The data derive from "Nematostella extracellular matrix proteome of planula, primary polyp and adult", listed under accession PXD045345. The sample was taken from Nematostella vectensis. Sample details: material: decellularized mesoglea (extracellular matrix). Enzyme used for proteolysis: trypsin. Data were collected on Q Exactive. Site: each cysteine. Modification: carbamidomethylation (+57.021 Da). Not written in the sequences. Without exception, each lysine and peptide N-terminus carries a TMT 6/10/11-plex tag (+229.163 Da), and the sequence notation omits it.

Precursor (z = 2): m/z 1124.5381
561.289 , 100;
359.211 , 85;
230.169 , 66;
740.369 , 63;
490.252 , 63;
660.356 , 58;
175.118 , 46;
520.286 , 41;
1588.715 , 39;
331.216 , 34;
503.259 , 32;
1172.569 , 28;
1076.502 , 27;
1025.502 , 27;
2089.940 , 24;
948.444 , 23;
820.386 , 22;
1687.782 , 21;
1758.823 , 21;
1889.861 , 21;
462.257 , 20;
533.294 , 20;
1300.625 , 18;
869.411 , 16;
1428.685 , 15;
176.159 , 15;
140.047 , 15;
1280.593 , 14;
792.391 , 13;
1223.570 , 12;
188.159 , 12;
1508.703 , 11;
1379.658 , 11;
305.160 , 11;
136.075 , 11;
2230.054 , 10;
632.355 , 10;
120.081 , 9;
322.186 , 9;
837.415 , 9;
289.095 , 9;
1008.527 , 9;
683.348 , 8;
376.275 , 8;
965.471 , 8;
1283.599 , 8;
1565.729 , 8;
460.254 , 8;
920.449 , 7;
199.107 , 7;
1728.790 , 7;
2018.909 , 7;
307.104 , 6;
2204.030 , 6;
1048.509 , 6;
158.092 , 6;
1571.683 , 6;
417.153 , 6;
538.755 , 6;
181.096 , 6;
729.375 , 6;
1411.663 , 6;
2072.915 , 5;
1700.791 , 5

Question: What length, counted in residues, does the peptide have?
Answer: It contains 17 residues.

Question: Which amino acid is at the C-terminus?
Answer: That is arginine (R).

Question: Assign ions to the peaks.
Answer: 175.118 [y1], 322.186 [y2], 520.286 [y4], 683.348 [y5], 740.369 [y6], 869.411 [y7], 1025.502 [y9], 1172.569 [y10], 1300.625 [y11], 1428.685 [y12], 1588.715 [y13], 1687.782 [y14], 1758.823 [y15], 1889.861 [y16], 359.211 [b1], 490.252 [b2], 561.289 [b3], 660.356 [b4], 820.386 [b5], 948.444 [b6], 1076.502 [b7], 1223.570 [b8], 1280.593 [b9], 1379.658 [b10], 1508.703 [b11], 1565.729 [b12], 1728.790 [b13], 158.092 [y1-17], 305.160 [y2-17], 503.259 [y4-17], 1283.599 [y11-17], 1411.663 [y12-17], 1571.683 [y13-17], 331.216 [a1], 462.257 [a2], 533.294 [a3], 792.391 [a5], 920.449 [a6], 1048.509 [a7], 1700.791 [a13], 181.096 [internal PT-18], 199.107 [internal PT], 289.095 [internal CQ], 417.153 [internal CQQ], 120.081 [F immonium], 136.075 [Y immonium], 230.169 [whole tag]

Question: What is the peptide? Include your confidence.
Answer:
* EMAVCQQFGVEGYPTFR: 0.99

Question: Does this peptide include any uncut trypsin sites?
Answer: It has none.